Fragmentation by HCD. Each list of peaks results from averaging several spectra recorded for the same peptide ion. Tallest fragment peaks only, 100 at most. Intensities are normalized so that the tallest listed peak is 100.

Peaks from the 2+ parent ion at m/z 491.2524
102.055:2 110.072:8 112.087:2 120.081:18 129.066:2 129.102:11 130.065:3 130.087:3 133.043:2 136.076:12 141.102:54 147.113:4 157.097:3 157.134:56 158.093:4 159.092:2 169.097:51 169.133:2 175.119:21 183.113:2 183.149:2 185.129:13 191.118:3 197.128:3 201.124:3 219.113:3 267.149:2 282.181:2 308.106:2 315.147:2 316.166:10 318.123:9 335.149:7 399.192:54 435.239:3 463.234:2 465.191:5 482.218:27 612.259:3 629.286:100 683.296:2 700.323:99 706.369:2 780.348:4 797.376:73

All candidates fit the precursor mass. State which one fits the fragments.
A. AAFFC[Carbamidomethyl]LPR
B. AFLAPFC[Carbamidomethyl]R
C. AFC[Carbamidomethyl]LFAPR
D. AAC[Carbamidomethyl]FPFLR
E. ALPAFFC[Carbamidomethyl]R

ALPAFFC[Carbamidomethyl]R, candidate E. Number of matched b and y ions: 1 for A, 4 for B, 2 for C, 1 for D and 10 for E.

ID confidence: secure
Fragment annotation: 629.286 -> y4, 700.323 -> y5, 797.376 -> y6, 157.134 -> a2, 399.192 -> y6^2+, 141.102 -> internal-PA-CO, 169.097 -> internal-PA, 482.218 -> y3, 175.119 -> y1, 120.081 -> imm(F), 185.129 -> b2, 316.166 -> internal-PAF, 318.123 -> y2-NH3, 335.149 -> y2, 465.191 -> y3-NH3, 780.348 -> y6-NH3, 158.093 -> y1-NH3, 219.113 -> internal-AF, 612.259 -> y4-NH3, 191.118 -> internal-AF-CO, 308.106 -> internal-FC[Carbamidomethyl], 112.087 -> imm(R-NH3), 683.296 -> y5-NH3, 282.181 -> b3, 463.234 -> internal-PAFF, 315.147 -> y4^2+, 133.043 -> imm(C(cam))